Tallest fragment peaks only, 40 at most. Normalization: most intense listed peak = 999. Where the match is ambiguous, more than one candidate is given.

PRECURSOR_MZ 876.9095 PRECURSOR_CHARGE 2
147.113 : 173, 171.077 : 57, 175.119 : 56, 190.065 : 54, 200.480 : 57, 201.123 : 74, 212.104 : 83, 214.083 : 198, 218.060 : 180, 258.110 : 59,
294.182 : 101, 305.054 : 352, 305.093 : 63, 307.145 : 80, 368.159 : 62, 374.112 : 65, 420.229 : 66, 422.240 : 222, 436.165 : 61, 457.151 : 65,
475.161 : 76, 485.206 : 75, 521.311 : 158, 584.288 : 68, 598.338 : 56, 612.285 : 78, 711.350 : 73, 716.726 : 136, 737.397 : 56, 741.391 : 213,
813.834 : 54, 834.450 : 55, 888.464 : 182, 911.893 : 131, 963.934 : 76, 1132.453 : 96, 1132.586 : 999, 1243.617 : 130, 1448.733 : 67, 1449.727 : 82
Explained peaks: y1 147.113 | y2 294.182 | y4 422.240 | y5 521.311 | y7 741.391 | y8 888.464 | y10 1132.586 | y13 1448.733 | b2 218.060 | b3 305.093 | y11-NH3 1243.617 | b4-H2O 374.112 | b5-H2O 475.161 | a2 190.065 | internal FGY 368.159 | internal PFFGY 612.285 | internal PFFGYV 711.350 | y13 13C 1449.727
Likeliest peptide: GC[Carbamidomethyl]SSTQPFFGYVGAFK (prob. 99%)
Mods: carbamidomethylation on C2
Error: +3.8 ppm
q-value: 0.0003

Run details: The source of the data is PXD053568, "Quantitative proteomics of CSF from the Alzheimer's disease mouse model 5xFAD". The biological source of the sample is Mus musculus. Sample conditions: material: cerebrospinal fluid. Proteolytic enzyme: trypsin. Spectra were acquired by HCD fragmentation; the instrument was Q Exactive HF.